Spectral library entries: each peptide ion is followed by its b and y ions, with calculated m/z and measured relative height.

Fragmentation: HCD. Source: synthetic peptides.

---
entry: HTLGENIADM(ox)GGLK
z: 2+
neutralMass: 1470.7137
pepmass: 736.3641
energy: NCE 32
masses: [147.113, 239.114, 260.197, 317.218, 352.198, 374.240, 383.198, 409.219, 476.230, 521.275, 538.262, 549.748, 636.302, 652.305, 707.339, 765.389, 820.423, 836.426, 934.466, 951.453, 1063.509, 1120.530, 1212.531, 1233.614, 1325.615, 1334.662]
heights: [1600, 9999, 600, 600, 700, 1500, 200, 300, 100, 2300, 700, 200, 900, 900, 1700, 900, 700, 700, 1000, 1000, 400, 2500, 500, 3601, 300, 1600]
label: ["y1+", "b2+", "y2+", "y3+", "b3+", "y4+", "b7++", "b4+", "b9++", "y5+", "b5+", "b10++", "y6+", "b6+", "y7+", "b7+", "y8+", "b8+", "y9+", "b9+", "y10+", "y11+", "b12+", "y12+", "b13+", "y13+"]

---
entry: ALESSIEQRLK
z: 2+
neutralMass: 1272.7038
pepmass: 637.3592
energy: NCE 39
masses: [147.113, 185.128, 260.197, 314.171, 337.203, 393.745, 401.203, 416.298, 437.261, 480.777, 488.235, 544.357, 601.841, 673.399, 786.483, 873.515, 960.547, 1014.521, 1089.590, 1202.674]
heights: [1000, 9701, 500, 1200, 100, 500, 200, 1100, 700, 1200, 200, 7299, 300, 7499, 4199, 5497, 9999, 300, 7299, 200]
label: ["y1+", "b2+", "y2+", "b3+", "y5++", "y6++", "b4+", "y3+", "y7++", "y8++", "b5+", "y4+", "y10++", "y5+", "y6+", "y7+", "y8+", "b9+", "y9+", "y10+"]

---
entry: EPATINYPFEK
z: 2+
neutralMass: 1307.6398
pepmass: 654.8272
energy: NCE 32
masses: [147.113, 227.103, 276.155, 298.140, 399.187, 423.224, 520.277, 590.306, 683.340, 789.378, 797.383, 910.467, 1011.515, 1082.552]
heights: [1100, 300, 1300, 100, 100, 900, 9999, 600, 2900, 100, 6498, 3100, 1600, 1300]
label: ["y1+", "b2+", "y2+", "b3+", "b4+", "y3+", "y4+", "y10++", "y5+", "b7+", "y6+", "y7+", "y8+", "y9+"]